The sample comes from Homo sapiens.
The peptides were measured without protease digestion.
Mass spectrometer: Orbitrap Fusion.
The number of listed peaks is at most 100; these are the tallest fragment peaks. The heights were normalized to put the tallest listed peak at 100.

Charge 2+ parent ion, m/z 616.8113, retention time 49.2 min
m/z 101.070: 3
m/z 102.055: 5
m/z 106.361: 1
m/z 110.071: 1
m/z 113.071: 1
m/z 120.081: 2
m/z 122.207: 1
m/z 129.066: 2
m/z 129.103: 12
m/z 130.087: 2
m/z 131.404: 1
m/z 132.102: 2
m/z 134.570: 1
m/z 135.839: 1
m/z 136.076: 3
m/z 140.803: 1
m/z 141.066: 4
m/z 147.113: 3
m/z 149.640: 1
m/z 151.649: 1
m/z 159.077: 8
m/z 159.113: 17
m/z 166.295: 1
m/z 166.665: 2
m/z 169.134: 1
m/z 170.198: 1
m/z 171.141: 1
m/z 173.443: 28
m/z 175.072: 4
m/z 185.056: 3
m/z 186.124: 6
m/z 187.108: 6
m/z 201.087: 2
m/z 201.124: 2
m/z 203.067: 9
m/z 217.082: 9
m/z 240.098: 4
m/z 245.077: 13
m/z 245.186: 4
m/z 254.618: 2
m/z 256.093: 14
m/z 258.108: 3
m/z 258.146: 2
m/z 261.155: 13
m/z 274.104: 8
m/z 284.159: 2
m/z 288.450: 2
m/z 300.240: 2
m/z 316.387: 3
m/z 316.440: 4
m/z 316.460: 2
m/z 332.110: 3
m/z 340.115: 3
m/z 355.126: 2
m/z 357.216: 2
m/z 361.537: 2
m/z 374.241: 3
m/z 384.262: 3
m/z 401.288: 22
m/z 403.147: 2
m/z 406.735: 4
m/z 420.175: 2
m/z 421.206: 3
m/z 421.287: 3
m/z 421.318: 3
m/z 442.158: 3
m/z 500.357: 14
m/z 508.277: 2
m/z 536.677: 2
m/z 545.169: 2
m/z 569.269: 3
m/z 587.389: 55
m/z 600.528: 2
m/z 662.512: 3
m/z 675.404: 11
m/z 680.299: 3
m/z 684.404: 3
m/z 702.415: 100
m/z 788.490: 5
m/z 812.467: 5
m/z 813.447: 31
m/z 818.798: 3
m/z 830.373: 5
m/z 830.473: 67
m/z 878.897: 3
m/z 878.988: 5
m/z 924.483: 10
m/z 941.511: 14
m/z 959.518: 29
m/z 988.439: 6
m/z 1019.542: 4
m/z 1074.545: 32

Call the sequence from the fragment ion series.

The precursor's neutral mass is 1231.608 Da, given m/z 616.8113 and charge 2+.

From a start of water plus a proton (19.018), the y ions read from the C-terminal end:
y1 132.102: +113.084 = L/I
y2 245.186: +113.084 = L/I
y3 401.288: +156.102 = R
y4 500.357: +99.069 = V
y5 587.389: +87.032 = S
y6 702.415: +115.026 = D
y7 830.473: +128.058 = Q
y8 959.518: +129.045 = E
y9 1074.545: +115.027 = D
From the last y ion to the whole peptide (MH+): 158.07 = a gap (could be A + S, or G + T, in either order)

b ladder (N-terminus first), start = proton (1.007):
b2 159.077: +158.070 = a gap (could be A + S, or G + T, in either order)
b3 274.104: +115.027 = D
b4 403.147: +129.043 = E
b? 988.439: +585.292 = a stretch of undetermined residues
End of the b ladder to MH+ - H2O: 226.17 = tentatively L/I + L/I

Reading, N- to C-terminus: [158.070]DEQDSVRLL (unresolved stretches are given as masses). L is written for L/I.

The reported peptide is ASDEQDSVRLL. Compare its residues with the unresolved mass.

AS weighs 158.069, for the gap of 158.070.
The whole peptide comes to 1231.604 Da, against 1231.608 measured.

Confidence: almost certain, 99%
Annotated peaks:
mz,ion
101.070,imm Q
102.055,imm E
132.102,y1+
141.066,b2-H2O+
159.077,b2+
159.113,internal-SV-CO
175.072,internal-SD-CO
185.056,internal-SD-H2O
187.108,internal-SV
203.067,internal-SD
217.082,internal-DE-CO
240.098,internal-EQ-H2O
245.077,internal-DE
245.186,y2+
256.093,b3-H2O+
258.108,internal-EQ
274.104,b3+
332.110,internal-SDE
384.262,y3-NH3+
401.288,y3+
403.147,b4+
406.735,y7-H2O++
500.357,y4+
587.389,y5+
684.404,y6-H2O+
702.415,y6+
812.467,y7-H2O+
813.447,y7-NH3+
830.473,y7+
941.511,y8-H2O+
959.518,y8+
988.439,b9+
1074.545,y9+